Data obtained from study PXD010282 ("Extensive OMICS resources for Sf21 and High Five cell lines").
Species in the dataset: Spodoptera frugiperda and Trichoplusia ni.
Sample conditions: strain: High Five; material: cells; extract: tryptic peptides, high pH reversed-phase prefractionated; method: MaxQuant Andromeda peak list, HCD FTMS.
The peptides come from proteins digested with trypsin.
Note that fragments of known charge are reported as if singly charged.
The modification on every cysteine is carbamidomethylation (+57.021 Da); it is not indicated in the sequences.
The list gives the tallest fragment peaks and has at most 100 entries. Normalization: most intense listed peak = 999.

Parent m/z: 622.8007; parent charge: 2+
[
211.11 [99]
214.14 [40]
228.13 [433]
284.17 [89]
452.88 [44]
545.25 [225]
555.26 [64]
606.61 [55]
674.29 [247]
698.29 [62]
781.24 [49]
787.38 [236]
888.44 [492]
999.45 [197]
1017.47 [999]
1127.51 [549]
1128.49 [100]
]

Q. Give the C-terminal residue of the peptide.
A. Lysine [K].

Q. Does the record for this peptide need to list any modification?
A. No, nothing to report.

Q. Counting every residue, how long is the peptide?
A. Peptide length = 10 residues.

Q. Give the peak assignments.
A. 211.11: b2-NH3 | 228.13: b2 | 284.17: y2 | 545.25: y4 | 674.29: y5 | 787.38: y6 | 888.44: y7 | 999.45: y8-H2O | 1017.47: y8 | 1127.51: y9-H2O | 1128.49: y9-NH3

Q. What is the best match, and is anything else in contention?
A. VQETIETCHK
Posterior probability: 99%